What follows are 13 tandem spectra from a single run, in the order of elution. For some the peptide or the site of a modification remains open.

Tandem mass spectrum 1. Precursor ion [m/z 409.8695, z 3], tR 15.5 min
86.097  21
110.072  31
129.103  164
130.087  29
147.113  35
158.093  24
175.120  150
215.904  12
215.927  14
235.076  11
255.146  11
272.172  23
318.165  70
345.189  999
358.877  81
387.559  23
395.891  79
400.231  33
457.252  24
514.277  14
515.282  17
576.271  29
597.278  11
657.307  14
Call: GTGRGGGGGGGGGAPR [0.90]
Interpreted peaks:
| m/z | ion |
|---|---|
| 175.120 | y1 |
| 272.172 | y2 |
| 400.231 | y4 |
| 457.252 | y5 |
| 514.277 | y6 |
| 657.307 | b9 |
| 158.093 | y1-17 |
| 255.146 | y2-17 |

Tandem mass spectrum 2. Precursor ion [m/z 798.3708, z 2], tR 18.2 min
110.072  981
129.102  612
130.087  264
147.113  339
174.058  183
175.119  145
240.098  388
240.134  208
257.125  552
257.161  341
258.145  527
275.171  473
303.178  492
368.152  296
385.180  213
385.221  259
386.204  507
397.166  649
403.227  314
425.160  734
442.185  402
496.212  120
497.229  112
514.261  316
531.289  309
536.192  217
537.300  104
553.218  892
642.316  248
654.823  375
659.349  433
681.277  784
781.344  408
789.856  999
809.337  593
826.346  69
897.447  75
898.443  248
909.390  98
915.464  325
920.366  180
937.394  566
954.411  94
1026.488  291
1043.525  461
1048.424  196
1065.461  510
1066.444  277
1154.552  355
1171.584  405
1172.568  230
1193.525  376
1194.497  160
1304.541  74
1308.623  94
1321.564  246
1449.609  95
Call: [Acetyl]-MNHQQQQQQQQK [0.99]
Interpreted peaks:
| m/z | ion |
|---|---|
| 147.113 | y1 |
| 275.171 | y2 |
| 403.227 | y3 |
| 531.289 | y4 |
| 659.349 | y5 |
| 915.464 | y7 |
| 1043.525 | y8 |
| 1171.584 | y9 |
| 654.823 | y10^2 |
| 174.058 | b1 |
| 425.160 | b3 |
| 553.218 | b4 |
| 681.277 | b5 |
| 809.337 | b6 |
| 937.394 | b7 |
| 1065.461 | b8 |
| 1193.525 | b9 |
| 1321.564 | b10 |
| 129.102 | y1-18 |
| 130.087 | y1-17 |
| 257.161 | y2-18 |
| 258.145 | y2-17 |
| 385.221 | y3-18 |
| 386.204 | y3-17 |
| 514.261 | y4-17 |
| 642.316 | y5-17 |
| 898.443 | y7-17 |
| 1026.488 | y8-17 |
| 1154.552 | y9-17 |
| 536.192 | b4-17 |
| 920.366 | b7-17 |
| 1048.424 | b8-17 |
| 1304.541 | b10-17 |
| 397.166 | a3 |
| 781.344 | a6 |
| 789.856 | precursor-17^2 |
| 257.125 | internal QQ |
| 385.180 | internal QQQ |
| 110.072 | imm H |

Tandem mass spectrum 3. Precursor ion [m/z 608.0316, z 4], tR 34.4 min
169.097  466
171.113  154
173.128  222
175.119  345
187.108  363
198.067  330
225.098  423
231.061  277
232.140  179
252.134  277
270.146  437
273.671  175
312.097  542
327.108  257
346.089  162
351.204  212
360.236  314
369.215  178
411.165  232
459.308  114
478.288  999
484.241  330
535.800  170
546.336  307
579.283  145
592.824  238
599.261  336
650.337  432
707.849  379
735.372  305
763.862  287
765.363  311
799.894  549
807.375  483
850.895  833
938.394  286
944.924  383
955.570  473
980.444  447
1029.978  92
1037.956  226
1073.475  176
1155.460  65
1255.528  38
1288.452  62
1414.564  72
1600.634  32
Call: SVPATVDDDDDDNDPENRIAKK [0.90]
Interpreted peaks:
| m/z | ion |
|---|---|
| 955.570 | y8 |
| 478.288 | y8^2 |
| 535.800 | y9^2 |
| 592.824 | y10^2 |
| 650.337 | y11^2 |
| 707.849 | y12^2 |
| 765.363 | y13^2 |
| 1037.956 | y18^2 |
| 1073.475 | y19^2 |
| 187.108 | b2 |
| 169.097 | b2-18 |
| 252.134 | internal PAT-18 |
| 270.146 | internal PAT |
| 346.089 | internal DDD |
| 369.215 | internal VPAT |
| 484.241 | internal PATVD |

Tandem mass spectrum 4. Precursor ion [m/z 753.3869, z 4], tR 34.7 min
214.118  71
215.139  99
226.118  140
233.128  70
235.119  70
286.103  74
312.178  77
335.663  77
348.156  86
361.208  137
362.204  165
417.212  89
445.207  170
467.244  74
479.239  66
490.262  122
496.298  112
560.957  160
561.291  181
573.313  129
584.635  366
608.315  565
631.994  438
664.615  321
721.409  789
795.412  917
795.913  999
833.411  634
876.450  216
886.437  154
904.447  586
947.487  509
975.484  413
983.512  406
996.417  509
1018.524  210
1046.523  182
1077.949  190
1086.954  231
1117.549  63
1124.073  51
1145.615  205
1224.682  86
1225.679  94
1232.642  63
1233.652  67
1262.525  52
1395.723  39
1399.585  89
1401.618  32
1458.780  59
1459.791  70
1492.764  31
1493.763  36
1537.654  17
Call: QQAYRDKLAQQHAAAAAAAAAATNQQGSAK [0.90]
Interpreted peaks:
| m/z | ion |
|---|---|
| 362.204 | y4 |
| 490.262 | y5 |
| 833.411 | y8 |
| 417.212 | y8^2 |
| 904.447 | y9 |
| 975.484 | y10 |
| 1046.523 | y11 |
| 1117.549 | y12 |
| 560.957 | b15^3 |
| 876.450 | b16^2 |
| 584.635 | b16^3 |
| 608.315 | b17^3 |
| 947.487 | b18^2 |
| 631.994 | b18^3 |
| 1018.524 | b20^2 |
| 886.437 | y9-18 |
| 479.239 | y10-18^2 |
| 214.118 | internal AAA |
| 561.291 | b15^3 isotope |
Looks chimeric with: SSEPVREDSSGMHHENQTYPPYSPQAQPQAIHR (5+, m/z 752.95): y2 312.178, y4 496.298, y6 721.409, y10 1145.615, y11 1232.642, b12 1262.525, b13 1399.585, y13 1492.764

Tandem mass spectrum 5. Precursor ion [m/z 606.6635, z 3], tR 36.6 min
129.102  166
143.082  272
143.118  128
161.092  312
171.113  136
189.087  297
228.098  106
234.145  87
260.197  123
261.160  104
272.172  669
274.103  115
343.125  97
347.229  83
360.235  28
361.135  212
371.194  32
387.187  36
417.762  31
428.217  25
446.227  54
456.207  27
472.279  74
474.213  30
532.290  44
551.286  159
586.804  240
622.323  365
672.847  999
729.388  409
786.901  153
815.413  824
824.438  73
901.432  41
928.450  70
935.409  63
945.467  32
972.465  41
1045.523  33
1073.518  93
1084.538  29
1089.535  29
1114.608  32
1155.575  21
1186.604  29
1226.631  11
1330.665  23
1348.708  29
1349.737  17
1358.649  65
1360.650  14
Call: VAAEVPHGSKQELPDLK [0.90]
Interpreted peaks:
| m/z | ion |
|---|---|
| 260.197 | y2 |
| 472.279 | y4 |
| 1114.608 | y10 |
| 824.438 | y15^2 |
| 171.113 | b2 |
| 371.194 | b4 |
| 129.102 | y1-18 |
| 143.118 | a2 |

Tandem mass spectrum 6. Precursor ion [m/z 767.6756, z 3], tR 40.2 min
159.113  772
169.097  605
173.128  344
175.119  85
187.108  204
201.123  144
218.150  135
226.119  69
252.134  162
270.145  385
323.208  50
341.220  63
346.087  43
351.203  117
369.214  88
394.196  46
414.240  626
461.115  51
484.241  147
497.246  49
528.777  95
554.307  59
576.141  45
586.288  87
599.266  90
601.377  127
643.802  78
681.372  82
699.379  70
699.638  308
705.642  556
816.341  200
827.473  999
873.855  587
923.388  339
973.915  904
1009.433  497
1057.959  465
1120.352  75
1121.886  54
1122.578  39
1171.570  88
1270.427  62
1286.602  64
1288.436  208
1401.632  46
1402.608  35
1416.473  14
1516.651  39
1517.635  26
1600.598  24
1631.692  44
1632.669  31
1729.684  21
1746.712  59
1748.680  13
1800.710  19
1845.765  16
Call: SVPATVDDDDDDNDPENRIAK [0.99]
Interpreted peaks:
| m/z | ion |
|---|---|
| 218.150 | y2 |
| 601.377 | y5 |
| 827.473 | y7 |
| 414.240 | y7^2 |
| 528.777 | y9^2 |
| 1171.570 | y10 |
| 586.288 | y10^2 |
| 1286.602 | y11 |
| 643.802 | y11^2 |
| 1401.632 | y12 |
| 1516.651 | y13 |
| 1631.692 | y14 |
| 816.341 | y14^2 |
| 1746.712 | y15 |
| 873.855 | y15^2 |
| 1845.765 | y16 |
| 923.388 | y16^2 |
| 973.915 | y17^2 |
| 1009.433 | y18^2 |
| 1057.959 | y19^2 |
| 705.642 | y19^3 |
| 187.108 | b2 |
| 201.123 | y2-17 |
| 1729.684 | y15-17 |
| 169.097 | b2-18 |
| 159.113 | a2 |
| 252.134 | internal PAT-18 |
| 270.145 | internal PAT |
| 346.087 | internal DDD |
| 369.214 | internal VPAT |
| 461.115 | internal DDDD |
| 484.241 | internal PATVD |
| 497.246 | internal PENR |
| 599.266 | internal PATVDD |
| 681.372 | internal PENRIA |

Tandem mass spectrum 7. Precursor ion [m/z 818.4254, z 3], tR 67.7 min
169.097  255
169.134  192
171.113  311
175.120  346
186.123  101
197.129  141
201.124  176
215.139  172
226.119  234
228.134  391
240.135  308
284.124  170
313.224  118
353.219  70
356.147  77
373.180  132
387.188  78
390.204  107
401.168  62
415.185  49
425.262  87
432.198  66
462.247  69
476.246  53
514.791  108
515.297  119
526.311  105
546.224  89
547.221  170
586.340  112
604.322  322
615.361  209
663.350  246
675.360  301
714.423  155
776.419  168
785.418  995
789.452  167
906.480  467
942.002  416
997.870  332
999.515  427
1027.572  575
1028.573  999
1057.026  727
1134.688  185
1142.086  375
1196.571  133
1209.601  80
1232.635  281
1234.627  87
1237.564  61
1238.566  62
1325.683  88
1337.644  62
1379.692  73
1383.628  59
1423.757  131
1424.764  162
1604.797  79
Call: GLGLDDALEPRQASQGMVGQLAAR [0.90]
Interpreted peaks:
| m/z | ion |
|---|---|
| 175.120 | y1 |
| 615.361 | y6 |
| 714.423 | y7 |
| 785.418 | y15^2 |
| 906.480 | y17^2 |
| 942.002 | y18^2 |
| 999.515 | y19^2 |
| 1057.026 | y20^2 |
| 1142.086 | y22^2 |
| 171.113 | b2 |
| 228.134 | b3 |
| 776.419 | y15-18^2 |
| 401.168 | internal GLDD |
| 415.185 | internal LDDA |

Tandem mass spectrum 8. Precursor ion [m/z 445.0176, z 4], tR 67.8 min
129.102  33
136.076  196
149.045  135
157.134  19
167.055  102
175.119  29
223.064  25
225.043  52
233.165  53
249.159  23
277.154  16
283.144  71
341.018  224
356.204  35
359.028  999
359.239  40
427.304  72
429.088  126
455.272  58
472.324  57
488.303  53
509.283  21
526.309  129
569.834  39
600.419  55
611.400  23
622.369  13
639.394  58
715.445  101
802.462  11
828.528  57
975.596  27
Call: QRAVALYFIDKLALR [0.99]
Interpreted peaks:
| m/z | ion |
|---|---|
| 175.119 | y1 |
| 359.239 | y3 |
| 472.324 | y4 |
| 600.419 | y5 |
| 715.445 | y6 |
| 828.528 | y7 |
| 975.596 | y8 |
| 488.303 | y8^2 |
| 569.834 | y9^2 |
| 356.204 | b3 |
| 455.272 | b4 |
| 526.309 | b5 |
| 639.394 | b6 |
| 802.462 | b7 |
| 509.283 | b5-17 |
| 622.369 | b6-17 |
| 611.400 | a6 |
| 136.076 | imm Y |

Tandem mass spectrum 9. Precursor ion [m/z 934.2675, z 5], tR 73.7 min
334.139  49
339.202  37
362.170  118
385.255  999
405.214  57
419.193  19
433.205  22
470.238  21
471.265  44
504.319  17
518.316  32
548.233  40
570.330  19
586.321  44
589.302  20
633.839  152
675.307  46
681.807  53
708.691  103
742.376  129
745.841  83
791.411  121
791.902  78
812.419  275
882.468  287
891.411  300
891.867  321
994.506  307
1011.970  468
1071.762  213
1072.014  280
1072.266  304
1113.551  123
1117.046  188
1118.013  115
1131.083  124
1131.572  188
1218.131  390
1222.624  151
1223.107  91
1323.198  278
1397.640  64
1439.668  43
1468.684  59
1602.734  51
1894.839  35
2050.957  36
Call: VDFADTEHRYQQQYLQPLPLTHYELVTDTFGHRAPDPLR [0.90]
Interpreted peaks:
| m/z | ion |
|---|---|
| 385.255 | y3 |
| 633.839 | y11^2 |
| 791.411 | y14^2 |
| 708.691 | y18^3 |
| 742.376 | y19^3 |
| 1218.131 | y21^2 |
| 812.419 | y21^3 |
| 1323.198 | y23^2 |
| 882.468 | y23^3 |
| 362.170 | b3 |
| 433.205 | b4 |
| 548.233 | b5 |
| 681.807 | b11^2 |
| 745.841 | b12^2 |
| 891.411 | b14^2 |
| 1011.970 | b16^2 |
| 1117.046 | b18^2 |
| 405.214 | a4 |
| 334.139 | internal DFA |
| 339.202 | internal LQP |

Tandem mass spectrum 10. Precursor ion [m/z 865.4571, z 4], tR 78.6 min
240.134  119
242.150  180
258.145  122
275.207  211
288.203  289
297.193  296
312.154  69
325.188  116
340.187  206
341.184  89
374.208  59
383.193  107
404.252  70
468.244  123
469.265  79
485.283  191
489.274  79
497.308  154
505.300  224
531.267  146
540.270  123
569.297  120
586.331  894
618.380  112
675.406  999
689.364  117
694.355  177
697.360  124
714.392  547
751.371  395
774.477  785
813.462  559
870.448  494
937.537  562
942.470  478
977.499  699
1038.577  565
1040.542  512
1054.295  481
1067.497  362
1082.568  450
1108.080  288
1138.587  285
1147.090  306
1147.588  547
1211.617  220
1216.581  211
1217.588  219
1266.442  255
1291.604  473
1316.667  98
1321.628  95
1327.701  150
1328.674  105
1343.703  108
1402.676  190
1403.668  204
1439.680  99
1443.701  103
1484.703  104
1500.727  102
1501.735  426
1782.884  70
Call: VDPAKGLFYFDNSFRPVPLEQTYVGITEKK [0.90]
Interpreted peaks:
| m/z | ion |
|---|---|
| 275.207 | y2 |
| 404.252 | y3 |
| 505.300 | y4 |
| 618.380 | y5 |
| 675.406 | y6 |
| 774.477 | y7 |
| 937.537 | y8 |
| 469.265 | y8^2 |
| 1038.577 | y9 |
| 312.154 | b3 |
| 383.193 | b4 |
| 1138.587 | b10 |
| 977.499 | b17^2 |
| 1082.568 | b19^2 |
| 1147.090 | b20^2 |
| 870.448 | b15-18^2 |
| 297.193 | internal PAK |
| 340.187 | internal PLE |
| 468.244 | internal PLEQ |
| 569.297 | internal PLEQT |
| 1147.588 | b20^2 isotope |

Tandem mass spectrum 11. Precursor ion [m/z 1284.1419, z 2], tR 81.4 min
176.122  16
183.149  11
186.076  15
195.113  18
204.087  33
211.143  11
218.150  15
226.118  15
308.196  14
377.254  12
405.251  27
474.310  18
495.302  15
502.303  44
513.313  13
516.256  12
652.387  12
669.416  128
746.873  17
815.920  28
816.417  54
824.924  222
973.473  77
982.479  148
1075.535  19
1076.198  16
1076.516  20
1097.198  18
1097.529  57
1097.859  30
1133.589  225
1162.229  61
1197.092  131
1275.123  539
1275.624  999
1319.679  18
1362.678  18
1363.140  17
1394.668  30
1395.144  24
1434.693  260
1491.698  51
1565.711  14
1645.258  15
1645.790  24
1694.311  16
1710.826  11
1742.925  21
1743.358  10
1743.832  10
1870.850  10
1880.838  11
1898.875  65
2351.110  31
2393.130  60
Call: YLVLDEADRMLDMGFEPQIRR [0.90]
Interpreted peaks:
| m/z | ion |
|---|---|
| 669.416 | y5 |
| 1133.589 | y9 |
| 746.873 | y12^2 |
| 824.924 | y13^2 |
| 982.479 | y16^2 |
| 1075.535 | b9 |
| 1319.679 | b11 |
| 1434.693 | b12 |
| 1565.711 | b13 |
| 1898.875 | b16 |
| 2393.130 | b20 |
| 1197.092 | b20^2 |
| 652.387 | y5-17 |
| 815.920 | y13-18^2 |
| 816.417 | y13-17^2 |
| 973.473 | y16-18^2 |
| 1880.838 | b16-18 |
| 1275.123 | precursor-18^2 |
| 1275.624 | precursor-17^2 |
| 226.118 | internal PQ |
| 495.302 | internal PQIR |
| 516.256 | internal DRML |

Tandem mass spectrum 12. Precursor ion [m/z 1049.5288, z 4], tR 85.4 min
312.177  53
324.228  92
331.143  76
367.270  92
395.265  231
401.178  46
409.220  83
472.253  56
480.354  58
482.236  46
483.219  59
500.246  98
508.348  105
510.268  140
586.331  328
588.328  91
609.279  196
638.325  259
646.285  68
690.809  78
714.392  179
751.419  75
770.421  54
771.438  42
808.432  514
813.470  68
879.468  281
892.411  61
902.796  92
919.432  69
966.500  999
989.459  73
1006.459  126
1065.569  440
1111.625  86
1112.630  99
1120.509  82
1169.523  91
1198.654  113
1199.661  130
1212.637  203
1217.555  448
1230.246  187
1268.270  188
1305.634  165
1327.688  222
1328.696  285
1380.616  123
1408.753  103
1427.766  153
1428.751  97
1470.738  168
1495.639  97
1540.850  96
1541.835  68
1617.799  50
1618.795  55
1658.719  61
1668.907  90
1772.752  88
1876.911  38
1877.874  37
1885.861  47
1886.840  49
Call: APILIATDVASRGLDVEDVKFVINYDYPNSSEDYIHR [0.90]
Interpreted peaks:
| m/z | ion |
|---|---|
| 312.177 | y2 |
| 588.328 | y4 |
| 919.432 | y7 |
| 1006.459 | y8 |
| 1120.509 | y9 |
| 1217.555 | y10 |
| 609.279 | y10^2 |
| 1380.616 | y11 |
| 690.809 | y11^2 |
| 1495.639 | y12 |
| 1658.719 | y13 |
| 1772.752 | y14 |
| 1885.861 | y15 |
| 395.265 | b4 |
| 508.348 | b5 |
| 1876.911 | b34-18^2 |
| 367.270 | a4 |
| 480.354 | a5 |
| 324.228 | internal PIL |

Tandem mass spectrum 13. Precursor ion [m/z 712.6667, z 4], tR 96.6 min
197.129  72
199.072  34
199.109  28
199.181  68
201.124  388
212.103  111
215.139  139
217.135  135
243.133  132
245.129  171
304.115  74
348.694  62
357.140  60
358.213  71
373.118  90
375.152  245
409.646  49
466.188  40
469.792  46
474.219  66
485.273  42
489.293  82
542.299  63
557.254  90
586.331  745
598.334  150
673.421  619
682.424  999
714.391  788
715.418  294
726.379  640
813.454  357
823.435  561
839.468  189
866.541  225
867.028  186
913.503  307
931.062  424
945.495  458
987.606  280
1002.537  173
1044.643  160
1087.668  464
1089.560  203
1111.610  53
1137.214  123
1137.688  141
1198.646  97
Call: TVSSEAVSLLEEVITPRKDLPPLLLK [0.60]
Interpreted peaks:
| m/z | ion |
|---|---|
| 866.541 | y15^2 |
| 931.062 | y16^2 |
| 987.606 | y17^2 |
| 1087.668 | y19^2 |
| 201.124 | b2 |
| 557.254 | b6-18 |

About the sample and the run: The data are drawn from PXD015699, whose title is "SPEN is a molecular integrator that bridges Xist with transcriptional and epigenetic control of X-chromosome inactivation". Biological source: Mus musculus. Sample conditions: material: nuclear extract; extract: GFP-trap immunoprecipitate. Enzyme used for proteolysis: trypsin. Which instrument and fragmentation? Q Exactive HF-X and HCD.